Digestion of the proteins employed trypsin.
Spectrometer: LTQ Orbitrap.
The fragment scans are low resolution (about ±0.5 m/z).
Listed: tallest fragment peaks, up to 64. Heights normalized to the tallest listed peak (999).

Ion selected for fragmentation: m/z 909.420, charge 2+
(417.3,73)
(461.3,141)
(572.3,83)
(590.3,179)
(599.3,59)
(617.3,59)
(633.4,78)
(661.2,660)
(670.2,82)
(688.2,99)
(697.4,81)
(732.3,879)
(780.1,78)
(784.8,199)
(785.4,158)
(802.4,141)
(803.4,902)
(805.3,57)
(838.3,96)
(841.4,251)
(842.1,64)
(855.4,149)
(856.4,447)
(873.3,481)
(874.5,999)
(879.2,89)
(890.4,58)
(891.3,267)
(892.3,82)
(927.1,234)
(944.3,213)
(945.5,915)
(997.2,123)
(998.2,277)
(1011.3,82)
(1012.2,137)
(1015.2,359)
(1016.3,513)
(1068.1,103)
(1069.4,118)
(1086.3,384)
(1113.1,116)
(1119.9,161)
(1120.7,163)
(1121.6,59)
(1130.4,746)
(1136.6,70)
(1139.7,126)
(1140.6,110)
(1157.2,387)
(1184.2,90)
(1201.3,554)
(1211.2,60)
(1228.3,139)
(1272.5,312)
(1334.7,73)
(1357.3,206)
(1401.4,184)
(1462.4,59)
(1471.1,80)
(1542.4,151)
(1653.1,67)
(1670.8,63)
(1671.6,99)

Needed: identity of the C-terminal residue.
K, lysine.

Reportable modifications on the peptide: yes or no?
No modifications to list.

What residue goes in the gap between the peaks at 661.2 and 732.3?
They sit 71.1 apart, and that matches alanine (A) (residue mass 71.0).

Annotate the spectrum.
461.3 is y(4), 590.3 is y(5) +E, 661.2 is y(6) +A, 732.3 is y(7) +A, 803.4 is y(8) +A, 874.5 is y(9) +A, 945.5 is y(10) +A, 1016.3 is y(11) +A, 1130.4 is y(12) +N, 1201.3 is y(13) +A, 1272.5 is y(14) +A, 1401.4 is y(15) +E, 417.3 is b(4), 617.3 is b(6) +EA, 688.2 is b(7) +A, 802.4 is b(8) +N, 873.3 is b(9) +A, 944.3 is b(10) +A, 1015.2 is b(11) +A, 1086.3 is b(12) +A, 1157.2 is b(13) +A, 1228.3 is b(14) +A, 1357.3 is b(15) +E, 1542.4 is b(17) +NA, 1671.6 is b(18) +E, 572.3 is y(5)-H2O, 599.3 is b(6)-H2O, 670.2 is b(7)-H2O, 997.2 is b(11)-H2O, 1069.4 is b(12)-NH3, 1211.2 is b(14)-NH3, 927.1 is b(10)-NH3 or y(10)-H2O, 998.2 is b(11)-NH3 or y(11)-H2O

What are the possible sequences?
MGLDEAANAAAAAAENAEK (0.99)

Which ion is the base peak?
The ion observed at m/z 874.5 is y(9). It represents the last 9 residues (AAAAENAEK), charge 1+.

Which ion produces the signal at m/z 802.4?
It is b(8) at m/z 802.4: the first 8 residues (MGLDEAAN), charge 1+.

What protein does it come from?
3-methyl-2-oxobutanoate hydroxymethyltransferase 1, mitochondrial (KPHMT1, Q9AWZ8), residues 338 to 356; it is shared, with other genes numbering 2.